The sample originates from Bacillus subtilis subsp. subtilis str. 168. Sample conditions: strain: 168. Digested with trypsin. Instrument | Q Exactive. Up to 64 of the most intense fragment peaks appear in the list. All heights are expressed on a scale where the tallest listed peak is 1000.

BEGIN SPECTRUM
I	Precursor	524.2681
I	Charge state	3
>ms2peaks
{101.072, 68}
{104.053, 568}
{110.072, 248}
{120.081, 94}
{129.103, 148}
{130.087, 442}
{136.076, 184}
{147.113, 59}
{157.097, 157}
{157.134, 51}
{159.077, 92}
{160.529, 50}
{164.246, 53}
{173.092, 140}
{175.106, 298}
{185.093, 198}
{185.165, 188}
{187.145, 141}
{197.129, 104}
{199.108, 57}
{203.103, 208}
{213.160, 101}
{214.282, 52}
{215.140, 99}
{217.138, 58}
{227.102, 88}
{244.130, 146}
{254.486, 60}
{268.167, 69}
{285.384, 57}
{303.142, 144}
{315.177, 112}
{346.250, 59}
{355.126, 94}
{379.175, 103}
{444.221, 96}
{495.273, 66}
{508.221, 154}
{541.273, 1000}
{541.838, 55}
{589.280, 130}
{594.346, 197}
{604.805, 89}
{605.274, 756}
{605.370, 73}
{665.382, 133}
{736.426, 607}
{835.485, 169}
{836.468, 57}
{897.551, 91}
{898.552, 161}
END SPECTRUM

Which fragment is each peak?
- imm(M), 104.053
- imm(H), 110.072
- a2, 217.138
- y5^2, 303.142
- y3-CH4SO, 315.177
- y3, 379.175
- y4-CH4SO, 444.221
- b4, 495.273
- y4, 508.221
- y5-CH4SO, 541.273
- b5, 594.346
- y5, 605.274
- b6, 665.382
- b7, 736.426
- b8, 835.485

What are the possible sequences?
{"MLLHVAAVMPEGM(ox)R": "99%"}

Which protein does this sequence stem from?
Asparagine synthetase [glutamine-hydrolyzing] 1 (asnB, P54420), residues 394 to 407.

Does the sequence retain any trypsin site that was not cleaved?
Zero.

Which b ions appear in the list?
b4, b5, b6, b7 and b8.

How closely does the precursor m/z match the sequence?
Calc. m/z 524.2683, error -0.3 ppm.